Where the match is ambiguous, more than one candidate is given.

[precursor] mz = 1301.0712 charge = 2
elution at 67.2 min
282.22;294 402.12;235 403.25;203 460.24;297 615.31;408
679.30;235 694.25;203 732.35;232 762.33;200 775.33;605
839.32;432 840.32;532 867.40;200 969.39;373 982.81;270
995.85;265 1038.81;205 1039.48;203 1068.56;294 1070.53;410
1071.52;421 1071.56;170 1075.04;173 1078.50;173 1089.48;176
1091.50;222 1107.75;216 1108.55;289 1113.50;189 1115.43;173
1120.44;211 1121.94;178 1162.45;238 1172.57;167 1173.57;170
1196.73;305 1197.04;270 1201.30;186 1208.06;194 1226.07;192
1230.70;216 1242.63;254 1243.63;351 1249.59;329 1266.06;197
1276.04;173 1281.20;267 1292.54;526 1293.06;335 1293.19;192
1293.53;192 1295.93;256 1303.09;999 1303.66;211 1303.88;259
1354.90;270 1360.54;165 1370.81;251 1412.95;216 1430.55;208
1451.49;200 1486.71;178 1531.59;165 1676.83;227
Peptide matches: {"TSEC[+57.0215]DFVFEWETPVVC[+57.0215]PDEVR": "probable, 90%"}
Modified residues: carbamidomethylation on C4 and carbamidomethylation on C16
Calculated monoisotopic mass: 2600.1199 Da
Share of listed intensity explained: 21%
Bonds covered: 6 of 20
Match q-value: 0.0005
Protein match: Cation-independent mannose-6-phosphate receptor (IGF2R, P11717)
Protein positions: 1780-1800
Order not shown by the fragments: T1-V7, F8-E9, W10-E11, P13-V15, P17-R21
Assigned peaks:
282.22;294(unassigned) 402.12;235(unassigned) 403.25;203(unassigned) 460.24;297(unassigned) 615.31;408(y5)
679.30;235(unassigned) 694.25;203(unassigned) 732.35;232(unassigned) 762.33;200(unassigned) 775.33;605(y6)
839.32;432(b7) 840.32;532(unassigned) 867.40;200(unassigned) 969.39;373(unassigned) 982.81;270(unassigned)
995.85;265(unassigned) 1038.81;205(unassigned) 1039.48;203(unassigned) 1068.56;294(unassigned) 1070.53;410(y9)
1071.52;421(y9 M+1) 1071.56;170(unassigned) 1075.04;173(unassigned) 1078.50;173(unassigned) 1089.48;176(unassigned)
1091.50;222(unassigned) 1107.75;216(unassigned) 1108.55;289(unassigned) 1113.50;189(unassigned) 1115.43;173(b9)
1120.44;211(unassigned) 1121.94;178(unassigned) 1162.45;238(unassigned) 1172.57;167(unassigned) 1173.57;170(unassigned)
1196.73;305(unassigned) 1197.04;270(unassigned) 1201.30;186(unassigned) 1208.06;194(unassigned) 1226.07;192(unassigned)
1230.70;216(unassigned) 1242.63;254(unassigned) 1243.63;351(unassigned) 1249.59;329(unassigned) 1266.06;197(unassigned)
1276.04;173(unassigned) 1281.20;267(unassigned) 1292.54;526(prec-NH3²⁺) 1293.06;335(unassigned) 1293.19;192(unassigned)
1293.53;192(unassigned) 1295.93;256(unassigned) 1303.09;999(unassigned) 1303.66;211(unassigned) 1303.88;259(unassigned)
1354.90;270(unassigned) 1360.54;165(unassigned) 1370.81;251(unassigned) 1412.95;216(unassigned) 1430.55;208(b11)
1451.49;200(unassigned) 1486.71;178(y12) 1531.59;165(b12) 1676.83;227(unassigned)

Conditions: The sample was sourced from Homo sapiens. Enzymatic digestion was performed using trypsin.